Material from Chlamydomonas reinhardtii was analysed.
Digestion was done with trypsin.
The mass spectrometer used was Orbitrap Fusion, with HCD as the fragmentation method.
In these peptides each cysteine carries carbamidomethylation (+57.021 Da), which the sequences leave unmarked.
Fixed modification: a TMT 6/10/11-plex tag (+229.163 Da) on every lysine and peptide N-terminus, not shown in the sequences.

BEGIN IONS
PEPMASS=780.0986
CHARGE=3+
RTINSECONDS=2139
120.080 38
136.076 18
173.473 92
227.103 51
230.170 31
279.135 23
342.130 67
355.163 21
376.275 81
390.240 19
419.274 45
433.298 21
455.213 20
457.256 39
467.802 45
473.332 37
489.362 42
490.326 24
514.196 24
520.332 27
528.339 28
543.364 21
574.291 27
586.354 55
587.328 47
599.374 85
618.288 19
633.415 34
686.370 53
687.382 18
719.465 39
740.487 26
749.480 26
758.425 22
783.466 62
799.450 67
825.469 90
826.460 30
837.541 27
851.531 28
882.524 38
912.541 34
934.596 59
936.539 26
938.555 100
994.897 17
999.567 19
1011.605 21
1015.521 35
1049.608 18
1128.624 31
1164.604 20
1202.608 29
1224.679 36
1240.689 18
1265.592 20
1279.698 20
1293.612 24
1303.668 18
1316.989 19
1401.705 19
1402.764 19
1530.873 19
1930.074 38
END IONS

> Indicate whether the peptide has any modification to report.
Yes, it carries oxidation on M15.

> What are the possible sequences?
{"GAGLAPEIPEDLYFM[+15.9949]IK": 0.99}

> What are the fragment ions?
120.080 imm F; 136.076 imm Y; 230.170 cleaved tag; 342.130 PED internal; 376.275 y1; 455.213 IPED internal; 489.362 y2; 528.339 b4; 599.374 b5; 719.465 y4-CH4SO; 783.466 y4; 825.469 b7; 938.555 b8

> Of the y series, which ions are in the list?
y1, y2 and y4.

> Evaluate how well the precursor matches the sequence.
Since the calculated m/z is 780.0971, the error works out to +1.9 ppm.

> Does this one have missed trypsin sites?
Zero.

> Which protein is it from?
Small ribosomal subunit protein uS15 N-terminal domain-containing protein (CHLRE_07g331900v5, A8IGY1), residues 77 to 93.